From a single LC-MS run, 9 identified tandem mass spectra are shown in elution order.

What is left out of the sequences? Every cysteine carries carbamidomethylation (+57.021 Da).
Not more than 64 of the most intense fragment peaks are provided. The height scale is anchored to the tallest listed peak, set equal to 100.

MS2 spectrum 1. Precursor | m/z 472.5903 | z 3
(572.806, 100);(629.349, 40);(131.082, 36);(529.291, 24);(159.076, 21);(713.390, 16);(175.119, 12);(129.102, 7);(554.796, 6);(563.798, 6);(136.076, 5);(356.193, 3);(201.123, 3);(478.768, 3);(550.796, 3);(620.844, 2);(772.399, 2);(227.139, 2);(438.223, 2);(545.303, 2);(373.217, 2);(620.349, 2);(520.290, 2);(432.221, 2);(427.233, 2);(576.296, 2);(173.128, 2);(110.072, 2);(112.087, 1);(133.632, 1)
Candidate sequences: {"SAISTSRPATAPTR": 0.99}
Mods: none | Formula: C58H102N20O21 | Share of listed intensity explained: 89% | Organism: Caulobacter vibrioides | Order not shown by the fragments: S1-A2, S6-R7, P8-A9, T10-A11, P12-T13
Assigned peaks:
ion	m/z
y11^2	572.806
y12^2	629.349
a2	131.082
y10^2	529.291
b2	159.076
y7	713.390
y1	175.119
y11-H2O^2	563.798
y3-NH3	356.193
int(IS)	201.123
y9^2	478.768
y5	545.303
y3	373.217
y12-H2O^2	620.349
y10-H2O^2	520.290
int(STSR)	432.221
y4-NH3	427.233
int(IS-CO)	173.128
immonium R-NH3	112.087

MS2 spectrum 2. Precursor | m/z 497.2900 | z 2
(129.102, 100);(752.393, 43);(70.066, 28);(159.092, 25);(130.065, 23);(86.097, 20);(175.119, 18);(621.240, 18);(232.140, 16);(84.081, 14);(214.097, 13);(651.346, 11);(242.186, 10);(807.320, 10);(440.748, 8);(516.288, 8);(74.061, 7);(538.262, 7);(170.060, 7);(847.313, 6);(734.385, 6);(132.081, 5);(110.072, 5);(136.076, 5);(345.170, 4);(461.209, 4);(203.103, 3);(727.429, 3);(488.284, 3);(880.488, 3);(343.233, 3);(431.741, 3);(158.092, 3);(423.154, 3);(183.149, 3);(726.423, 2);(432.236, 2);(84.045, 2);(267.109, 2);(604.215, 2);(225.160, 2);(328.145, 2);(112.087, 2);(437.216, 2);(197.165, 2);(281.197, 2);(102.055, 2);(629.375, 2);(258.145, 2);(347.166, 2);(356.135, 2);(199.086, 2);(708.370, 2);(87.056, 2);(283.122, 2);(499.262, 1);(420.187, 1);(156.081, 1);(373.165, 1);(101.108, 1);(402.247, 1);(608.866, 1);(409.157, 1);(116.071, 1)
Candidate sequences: {"IKTLTFDR": 0.99}
Mods: none | Formula: C45H76N12O13 | Share of listed intensity explained: 34% | Organism: Caulobacter vibrioides | Order not shown by the fragments: F6-D7
Assigned peaks:
ion	m/z
y6	752.393
immonium L/I	86.097
y1	175.119
immonium K-NH3	84.081
y5	651.346
b2	242.186
y7^2	440.748
immonium T	74.061
y4	538.262
y6-H2O	734.385
precursor-H2O^2	488.284
y7	880.488
b3	343.233
y7-H2O^2	431.741
y1-NH3	158.092
y7-NH3^2	432.236
b2-NH3	225.160
immonium R-NH3	112.087
y3	437.216
y3-NH3	420.187
immonium K	101.108
Likely co-fragmented peptide: WWCNDGR (2+), giving y2 232.140, y3 347.166, b2 373.165, y4 461.209, y5 621.240, y6 807.320

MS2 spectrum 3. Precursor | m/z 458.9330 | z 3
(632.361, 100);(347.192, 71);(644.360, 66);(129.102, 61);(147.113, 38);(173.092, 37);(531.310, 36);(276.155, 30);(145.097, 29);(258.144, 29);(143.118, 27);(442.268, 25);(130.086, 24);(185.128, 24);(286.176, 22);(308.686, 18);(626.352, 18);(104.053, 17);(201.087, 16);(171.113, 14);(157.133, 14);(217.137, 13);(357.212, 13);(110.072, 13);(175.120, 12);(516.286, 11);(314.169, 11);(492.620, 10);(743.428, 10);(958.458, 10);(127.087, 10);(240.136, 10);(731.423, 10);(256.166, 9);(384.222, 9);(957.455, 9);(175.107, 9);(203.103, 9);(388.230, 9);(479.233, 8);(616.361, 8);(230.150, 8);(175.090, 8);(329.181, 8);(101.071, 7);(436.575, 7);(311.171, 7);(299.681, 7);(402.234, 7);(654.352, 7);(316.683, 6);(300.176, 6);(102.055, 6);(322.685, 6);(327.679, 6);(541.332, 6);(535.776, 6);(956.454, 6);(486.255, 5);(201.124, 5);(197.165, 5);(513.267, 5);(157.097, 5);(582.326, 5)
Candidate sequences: {"TTKAELVTAIAEK": 0.99}
Mods: none | Formula: C60H107N15O21 | Share of listed intensity explained: 74% | Organism: Caulobacter vibrioides | Order not shown by the fragments: K3-A4, E5-L6, A9-I10
Assigned peaks:
ion	m/z
y6	632.361
y3	347.192
b6	644.360
y1-H2O	129.102
y1	147.113
int(TA)	173.092
y5	531.310
y2	276.155
int(TA-CO)	145.097
y2-H2O	258.144
y4-H2O	442.268
y1-NH3	130.086
int(AI)	185.128
int(TAI)	286.176
b6-H2O	626.352
int(AE)	201.087
int(AI-CO)	157.133
y7-H2O^2	357.212
b3-NH3	314.169
b7	743.428
y7	731.423
int(AIA)	256.166
b4-H2O	384.222
a2	175.107
b2	203.103
a6	616.361
int(TK)	230.150
y3-H2O	329.181
b4	402.234
y6^2	316.683
immonium E	102.055
b6^2	322.685
int(VT)	201.124
b5-H2O	513.267
b3-H2O^2	157.097

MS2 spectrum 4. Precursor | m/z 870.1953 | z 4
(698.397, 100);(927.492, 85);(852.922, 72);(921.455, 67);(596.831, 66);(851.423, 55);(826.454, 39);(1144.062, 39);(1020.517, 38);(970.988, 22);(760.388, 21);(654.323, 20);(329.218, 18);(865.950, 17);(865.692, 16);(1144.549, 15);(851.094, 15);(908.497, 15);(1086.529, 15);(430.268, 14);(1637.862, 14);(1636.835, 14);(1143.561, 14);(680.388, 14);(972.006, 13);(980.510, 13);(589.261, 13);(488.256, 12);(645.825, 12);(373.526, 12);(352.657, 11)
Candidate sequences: {"GAGGRPALLDADGSSIVVHANPDDHKTQPIGGAGAR": 0.90}
Mods: none | Formula: C146H237N49O50 | Share of listed intensity explained: 74% | Organism: Caulobacter vibrioides | Order not shown by the fragments: G1-L8, L9-D10, A11-I16, A20-N21, P22-D24, H25-K26, P29-I30, G31-R36
Assigned peaks:
ion	m/z
y8	698.397
y10	927.492
y17^2	852.922
y18^2	921.455
y12^2	596.831
y9	826.454
y20^2	1020.517
y19^2	970.988
y15^2	760.388
b15-H2O^2	654.323
precursor-NH3^4	865.950
precursor-H2O^4	865.692
b26^3	851.094
b10	908.497
y33-H2O^2	1637.862
b24^2	1143.561
b8	680.388
y6	488.256
y13-NH3^2	645.825

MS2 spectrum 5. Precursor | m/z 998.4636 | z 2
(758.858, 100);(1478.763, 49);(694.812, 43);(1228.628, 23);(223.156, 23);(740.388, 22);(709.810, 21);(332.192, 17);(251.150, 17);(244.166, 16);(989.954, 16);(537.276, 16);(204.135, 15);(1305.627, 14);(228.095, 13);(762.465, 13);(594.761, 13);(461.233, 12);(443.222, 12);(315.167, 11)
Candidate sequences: {"HYRDMQDIEFTVEQGK": 0.90}
Mods: none | Formula: C86H130N24O29S | Share of listed intensity explained: 25% | Organism: Caulobacter vibrioides | Order not shown by the fragments: H1-E9, F10-V12, G15-K16
Assigned peaks:
ion	m/z
b11-H2O^2	709.810
y3	332.192
precursor-NH3^2	989.954
y2	204.135
b9^2	594.761
y4	461.233
y4-H2O	443.222
y3-NH3	315.167

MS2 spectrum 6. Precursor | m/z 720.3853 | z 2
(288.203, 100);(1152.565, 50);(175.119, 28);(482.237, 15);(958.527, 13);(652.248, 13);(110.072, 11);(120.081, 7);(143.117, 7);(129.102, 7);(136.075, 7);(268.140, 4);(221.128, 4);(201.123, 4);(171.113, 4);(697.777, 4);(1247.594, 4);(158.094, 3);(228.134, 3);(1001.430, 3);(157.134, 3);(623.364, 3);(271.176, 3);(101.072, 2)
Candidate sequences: {"[Gln->pyro-Glu]-QRVDGGAGSLLDLR": 0.90}
Mods: cyclisation to pyroglutamate on the N-terminus | Formula: C60H102N20O21 | Share of listed intensity explained: 74% | Organism: Caulobacter vibrioides | Order not shown by the fragments: Q1-R2, V3-D4, G5-D12
Assigned peaks:
ion	m/z
y2	288.203
b12	1152.565
y1	175.119
b4	482.237
y10	958.527
b2	268.140
int(SL)	201.123
y1-NH3	158.094
y2-NH3	271.176
immonium Q	101.072

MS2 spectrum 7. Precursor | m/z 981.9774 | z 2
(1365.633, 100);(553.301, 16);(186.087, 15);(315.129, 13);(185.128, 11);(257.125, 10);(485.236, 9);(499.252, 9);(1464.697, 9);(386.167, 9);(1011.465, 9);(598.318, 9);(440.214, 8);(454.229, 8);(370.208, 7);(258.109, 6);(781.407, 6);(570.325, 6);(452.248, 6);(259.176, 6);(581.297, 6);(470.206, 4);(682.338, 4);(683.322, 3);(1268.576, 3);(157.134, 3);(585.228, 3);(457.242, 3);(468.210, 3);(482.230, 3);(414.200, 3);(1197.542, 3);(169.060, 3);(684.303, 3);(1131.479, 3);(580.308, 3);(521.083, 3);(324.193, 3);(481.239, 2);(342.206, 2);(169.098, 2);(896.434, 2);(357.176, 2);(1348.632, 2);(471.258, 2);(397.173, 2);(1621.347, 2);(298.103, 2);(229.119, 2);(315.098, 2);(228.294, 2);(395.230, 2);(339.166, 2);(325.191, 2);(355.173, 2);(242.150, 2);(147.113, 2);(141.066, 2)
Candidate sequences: {"LAGQEVPAWDDVETSFAK": 0.99}
Mods: none | Formula: C88H131N21O30 | Share of listed intensity explained: 82% | Organism: Caulobacter vibrioides | Order not shown by the fragments: L1-A2, S15-A17
Assigned peaks:
ion	m/z
y12	1365.633
y5	553.301
int(GQ)	186.087
int(GQE)	315.129
b2	185.128
int(AGQ)	257.125
b5	499.252
y13	1464.697
int(AGQE)	386.167
y9	1011.465
b6	598.318
int(QEVP)	454.229
b4	370.208
int(QE)	258.109
y7	781.407
a6	570.325
y4	452.248
b6-NH3	581.297
int(PAWD)	470.206
y6	682.338
y12^2	683.322
y11	1268.576
a2	157.134
int(PAWDD)	585.228
int(GQEV)	414.200
y10	1197.542
b6-H2O	580.308
b5-H2O	481.239
int(PA)	169.098
y8	896.434
int(QEV)	357.176
a5	471.258
int(EV)	229.119
int(QEV-H2O)	339.166
int(PAW)	355.173
b3	242.150
y1	147.113

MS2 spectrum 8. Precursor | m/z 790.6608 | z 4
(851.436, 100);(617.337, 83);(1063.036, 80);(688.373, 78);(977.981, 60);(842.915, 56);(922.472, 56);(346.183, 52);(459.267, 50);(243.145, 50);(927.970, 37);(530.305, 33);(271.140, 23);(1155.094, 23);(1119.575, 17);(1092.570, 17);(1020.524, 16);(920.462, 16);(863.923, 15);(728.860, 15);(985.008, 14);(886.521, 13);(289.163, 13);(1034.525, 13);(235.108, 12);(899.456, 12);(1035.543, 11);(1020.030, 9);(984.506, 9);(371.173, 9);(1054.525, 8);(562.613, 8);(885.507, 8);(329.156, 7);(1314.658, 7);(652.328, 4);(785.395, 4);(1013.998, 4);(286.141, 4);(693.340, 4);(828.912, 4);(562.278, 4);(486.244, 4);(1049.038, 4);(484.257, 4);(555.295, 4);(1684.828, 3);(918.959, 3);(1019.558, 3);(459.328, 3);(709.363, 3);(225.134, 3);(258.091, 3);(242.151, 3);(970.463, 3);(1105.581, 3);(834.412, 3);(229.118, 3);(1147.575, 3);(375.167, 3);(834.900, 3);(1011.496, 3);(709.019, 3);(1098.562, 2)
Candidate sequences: {"GGGVPCLIAVHHNATGNALDLGLAYASAIGGGR": 0.90}
Mods: only the fixed ones | Formula: C136H219N43O42S | Share of listed intensity explained: 75% | Organism: Caulobacter vibrioides | Order not shown by the fragments: G1-V4, P5-A18, G31-R33
Assigned peaks:
ion	m/z
y9	851.436
y7	617.337
b22^2	1063.036
y8	688.373
b20^2	977.981
y10	922.472
y4	346.183
y5	459.267
a4	243.145
y6	530.305
b4	271.140
b24^2	1155.094
b23^2	1119.575
y12	1092.570
b19^2	920.462
b18^2	863.923
y3	289.163
b21^2	1034.525
int(AY)	235.108
int(PCL)	371.173
b22-NH3^2	1054.525
y4-NH3	329.156
b20^3	652.328
int(DLG)	286.141
int(PCLI)	484.257
int(PCLIA)	555.295
int(PC)	258.091
int(GLA)	242.151
y9-NH3	834.412
int(LD)	229.118
b22^3	709.019

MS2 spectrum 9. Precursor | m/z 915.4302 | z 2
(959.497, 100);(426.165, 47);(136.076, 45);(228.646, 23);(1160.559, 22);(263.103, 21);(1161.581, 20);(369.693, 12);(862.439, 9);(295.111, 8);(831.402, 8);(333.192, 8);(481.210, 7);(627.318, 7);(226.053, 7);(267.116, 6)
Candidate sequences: {"FDYMLSNPPFGVEWK": 0.90}
Mods: none | Formula: C88H120N18O23S | Share of listed intensity explained: 70% | Organism: Caulobacter vibrioides | Order not shown by the fragments: F1-D2, M4-N7, P9-E13, W14-K15
Assigned peaks:
ion	m/z
y8	959.497
b3	426.165
immonium Y	136.076
b2	263.103
y7	862.439
int(YM)	295.111
y2	333.192
int(YM-CO)	267.116

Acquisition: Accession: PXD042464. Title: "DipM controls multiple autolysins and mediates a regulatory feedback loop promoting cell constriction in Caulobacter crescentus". Sample organism: Caulobacter vibrioides. Experimental condition: strain: NA1000 derivative; material: cells; extract: anti-FLAG co-immunoprecipitation after formaldehyde crosslinking. Protease: trypsin. Spectra were acquired by HCD fragmentation; the instrument was Q Exactive Plus.